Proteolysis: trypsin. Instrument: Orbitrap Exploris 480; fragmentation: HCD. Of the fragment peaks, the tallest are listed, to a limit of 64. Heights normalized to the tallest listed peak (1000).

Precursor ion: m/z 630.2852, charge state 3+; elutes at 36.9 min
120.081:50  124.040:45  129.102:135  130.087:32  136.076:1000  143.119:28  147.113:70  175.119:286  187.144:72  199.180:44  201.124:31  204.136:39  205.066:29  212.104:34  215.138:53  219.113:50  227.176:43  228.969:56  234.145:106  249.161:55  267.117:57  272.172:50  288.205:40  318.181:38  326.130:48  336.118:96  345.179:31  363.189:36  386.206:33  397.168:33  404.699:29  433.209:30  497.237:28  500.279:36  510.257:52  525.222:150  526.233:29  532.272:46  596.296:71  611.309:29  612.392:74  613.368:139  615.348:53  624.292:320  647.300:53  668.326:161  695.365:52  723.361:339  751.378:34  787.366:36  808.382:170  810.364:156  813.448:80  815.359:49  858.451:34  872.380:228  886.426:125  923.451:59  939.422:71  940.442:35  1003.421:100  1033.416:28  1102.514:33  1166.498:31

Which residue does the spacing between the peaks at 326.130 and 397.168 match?
The observed gap, 71.038, agrees with the residue mass of alanine (A), 71.037.

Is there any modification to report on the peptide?
Yes (oxidation on M12).

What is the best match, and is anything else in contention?
MGHAGAVVYMGM[+15.9949]GTFESK
Reliability: 0.99

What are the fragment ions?
ion	m/z
imm(Y)	136.076
b8	723.361
b7	624.292
y8	872.380
y8-CH4SO	808.382
y6	668.326
b6	525.222
y1-H2O	129.102
b9	886.426
y2	234.145
y9	1003.421
a7	596.296
y9-CH4SO	939.422
y1	147.113
a8	695.365
y4	510.257
imm(F)	120.081
y7	815.359
b3	326.130
y3	363.189
b4	397.168
y1-NH3	130.087
y10	1166.498
y3-H2O	345.179
int(GM[+15.9949])	205.066
y5	611.309